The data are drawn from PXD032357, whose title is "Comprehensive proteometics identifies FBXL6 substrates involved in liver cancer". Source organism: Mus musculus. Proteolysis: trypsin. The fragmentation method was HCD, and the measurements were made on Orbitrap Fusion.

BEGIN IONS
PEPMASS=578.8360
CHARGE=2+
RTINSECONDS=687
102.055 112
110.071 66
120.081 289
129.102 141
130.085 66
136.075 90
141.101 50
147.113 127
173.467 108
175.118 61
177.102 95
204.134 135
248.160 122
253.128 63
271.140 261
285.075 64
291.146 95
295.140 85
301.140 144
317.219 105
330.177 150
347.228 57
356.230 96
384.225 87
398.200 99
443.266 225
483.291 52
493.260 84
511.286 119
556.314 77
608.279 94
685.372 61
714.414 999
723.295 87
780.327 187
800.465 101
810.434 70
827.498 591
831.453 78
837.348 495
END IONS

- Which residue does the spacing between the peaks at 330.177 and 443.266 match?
  The gap amounts to 113.089; the matching residue is leucine or isoleucine (L/I) at residue mass 113.084.

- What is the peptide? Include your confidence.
  SK(gg)LPNSVLGK
ID confidence: very strong, 99%

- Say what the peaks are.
  129.102 [y1-H2O] | 130.085 [y1-NH3] | 147.113 [y1] | 204.134 [y2] | 317.219 [y3] | 330.177 [b2] | 443.266 [b3] | 511.286 [int. PNSVL] | 714.414 [y7] | 827.498 [y8]

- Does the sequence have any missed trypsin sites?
  Zero missed sites.

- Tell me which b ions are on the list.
  b2 and b3.

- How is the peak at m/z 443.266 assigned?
  The peak at m/z 443.266 is b3: the first 3 residues (SKL), charge 1+.